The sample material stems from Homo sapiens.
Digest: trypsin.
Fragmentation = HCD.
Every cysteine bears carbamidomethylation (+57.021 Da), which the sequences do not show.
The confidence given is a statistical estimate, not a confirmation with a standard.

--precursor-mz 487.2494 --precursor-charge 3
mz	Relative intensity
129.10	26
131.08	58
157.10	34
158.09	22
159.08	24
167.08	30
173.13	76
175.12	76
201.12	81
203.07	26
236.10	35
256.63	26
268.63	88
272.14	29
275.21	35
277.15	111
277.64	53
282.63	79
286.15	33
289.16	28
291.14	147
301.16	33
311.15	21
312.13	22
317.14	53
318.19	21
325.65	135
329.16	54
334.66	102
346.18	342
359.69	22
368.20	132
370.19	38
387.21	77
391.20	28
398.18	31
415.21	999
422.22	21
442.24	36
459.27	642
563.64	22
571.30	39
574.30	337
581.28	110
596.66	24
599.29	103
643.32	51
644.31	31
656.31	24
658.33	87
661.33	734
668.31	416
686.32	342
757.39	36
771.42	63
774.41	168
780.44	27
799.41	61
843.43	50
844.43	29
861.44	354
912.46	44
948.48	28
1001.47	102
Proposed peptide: RSGNPSSLSDIGNR (confidence 99%)
Molecular formula: C57H98N22O23 | Intensity explained: 81% | Backbone bonds with an ion: 11 of 13 | Species: Homo sapiens | Precursor neutral mass: 1458.726 Da | Order not fixed by the main ion series: R1-G3
Assignments:
mz,ion
158.09,y1-NH3
173.13,internal-SL-CO
175.12,y1
201.12,internal-SL
203.07,internal-SD
256.63,b5 2+
272.14,y2-NH3
289.16,y2
291.14,b6-H2O 2+
301.16,b3
329.16,y3-NH3
334.66,b7-H2O 2+
346.18,y3
387.21,a4
391.20,b8-H2O 2+
398.18,b4-NH3
415.21,b4
422.22,y8-H2O 2+
442.24,y4-NH3
459.27,y4
571.30,a6
574.30,y5
581.28,b6-H2O
599.29,b6
658.33,a7
661.33,y6
668.31,b7-H2O
686.32,b7
771.42,a8
774.41,y7
799.41,b8
843.43,y8-H2O
861.44,y8
948.48,y9
1001.47,b10